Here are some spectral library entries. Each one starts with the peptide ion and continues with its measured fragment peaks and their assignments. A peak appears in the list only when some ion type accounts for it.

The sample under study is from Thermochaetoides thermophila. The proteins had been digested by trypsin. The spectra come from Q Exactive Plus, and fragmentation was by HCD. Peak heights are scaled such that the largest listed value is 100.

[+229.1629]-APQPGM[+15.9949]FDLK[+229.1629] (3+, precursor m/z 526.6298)
120.08/26 [imm. F]
155.08/19 [int(PG)]
226.12/6 [int(PQ)]
230.17/23 [whole tag]
263.10/6 [int(FD)]
273.21/6 [a1]
301.21/38 [b1]
302.12/31 [int(PGM[+15.9949])]
376.27/74 [y1]
398.26/11 [b2]
489.36/100 [y2]
498.32/39 [a3]
505.30/15 [precursor-CH4SO+++]
564.21/15 [int(PGM[+15.9949]FD)]
604.39/83 [y3]
663.37/17 [b5-NH3]
680.39/55 [b5]
751.45/80 [y4]
763.43/9 [b6-CH4SO]
827.43/15 [b6]
834.49/13 [y5-CH4SO]
891.51/14 [y6-CH4SO]
898.49/7 [y5]
955.51/7 [y6]
988.57/6 [y7-CH4SO]
Confidence: high

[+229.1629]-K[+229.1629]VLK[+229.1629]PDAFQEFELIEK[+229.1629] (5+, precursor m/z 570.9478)
102.05/7 [imm. E]
120.08/38 [imm. F]
230.17/10 [whole tag]
244.16/4 [y2-H2O++]
277.12/5 [int(EF)]
309.70/4 [y3++]
376.27/43 [y1]
456.98/19 [b6+++]
480.66/11 [b7+++]
487.31/9 [y2-H2O]
505.32/98 [y2]
529.68/20 [b8+++]
578.92/10 [b4++]
615.38/100 [b10+++]
618.40/42 [y3]
664.40/27 [b11+++]
684.96/14 [b6++]
707.42/50 [b12+++]
731.49/13 [y4]
794.01/10 [b8++]
858.04/13 [b9++]
860.53/4 [y5]
922.57/28 [b10++]
996.10/7 [b11++]
1060.62/14 [b12++]
Confidence: high

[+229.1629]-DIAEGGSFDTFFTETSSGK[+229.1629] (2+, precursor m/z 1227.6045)
230.17/69 [whole tag]
345.20/100 [b1]
376.27/30 [y1]
430.28/34 [a2]
433.30/30 [y2]
458.28/60 [b2]
520.33/28 [y3]
529.32/50 [b3]
607.36/37 [y4]
630.37/18 [a4]
658.36/69 [b4]
708.41/58 [y5]
715.38/23 [b5]
772.40/21 [b6]
831.44/11 [a7]
837.45/24 [y6]
859.44/24 [b7]
938.50/52 [y7]
1006.50/14 [b8]
1085.56/34 [y8]
1121.53/72 [b9]
1218.59/44 [precursor-H2O++]
1222.58/18 [b10]
1232.63/18 [y9]
1333.68/37 [y10]
1369.64/17 [b11]
1448.71/11 [y11]
Confidence: high